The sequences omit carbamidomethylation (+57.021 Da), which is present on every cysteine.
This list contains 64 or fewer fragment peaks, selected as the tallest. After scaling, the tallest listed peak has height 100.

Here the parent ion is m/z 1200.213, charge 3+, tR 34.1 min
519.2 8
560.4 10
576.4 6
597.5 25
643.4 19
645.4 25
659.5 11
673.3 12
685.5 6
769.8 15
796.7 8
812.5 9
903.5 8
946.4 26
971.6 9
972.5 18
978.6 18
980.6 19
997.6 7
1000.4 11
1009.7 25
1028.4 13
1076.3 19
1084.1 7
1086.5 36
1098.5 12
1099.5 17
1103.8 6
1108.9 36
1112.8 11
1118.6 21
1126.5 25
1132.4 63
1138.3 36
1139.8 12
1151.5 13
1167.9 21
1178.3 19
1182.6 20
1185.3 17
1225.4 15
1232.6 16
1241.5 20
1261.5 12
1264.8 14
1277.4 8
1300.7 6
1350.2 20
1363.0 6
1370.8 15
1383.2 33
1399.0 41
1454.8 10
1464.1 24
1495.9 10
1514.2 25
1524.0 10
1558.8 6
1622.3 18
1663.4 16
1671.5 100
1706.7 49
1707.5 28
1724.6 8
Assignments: 673.3 = y(7), 903.5 = y(9) +TE, 1118.6 = y(11) +SK, 1383.2 = y(27)^2+, 1108.9 = y(32)^3+, 519.2 = b(4), 1076.3 = b(19)^2+, 1241.5 = b(23)^2+, 1399.0 = b(26)^2+ +SKT, 1464.1 = b(27)^2+ +E, 1514.2 = b(28)^2+ +T, 1671.5 = b(31)^2+ +SQV, 1706.7 = b(32)^2+ +A, 1138.3 = b(32)^3+, 1454.8 = b(27)-H2O^2+
Candidate peptides: {"NCMLTTLCCGKNPLGDDEASATASKTETSQVAPA": 0.90}
Mods: only the fixed ones | Formula: C144H240N42O57S4 | Theoretical neutral mass: 3597.6055 Da | Explained intensity: 36% | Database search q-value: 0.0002 | Observed mass: 3597.617 Da | Residues the ladder does not order: N1-C2, M3-L4, T5-L7, C8-A19, S20-A23, S24-K25, S29-V31, P33-A34

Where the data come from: Sampled organism(s): Rattus norvegicus. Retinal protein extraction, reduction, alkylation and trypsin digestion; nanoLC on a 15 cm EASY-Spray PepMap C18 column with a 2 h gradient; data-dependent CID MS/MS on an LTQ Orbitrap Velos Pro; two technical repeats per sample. The sample: strain: Brown Norway; material: retina. Enzyme: trypsin. The peptides were measured on LTQ Orbitrap Velos. Fragment tolerance: 0.5 m/z.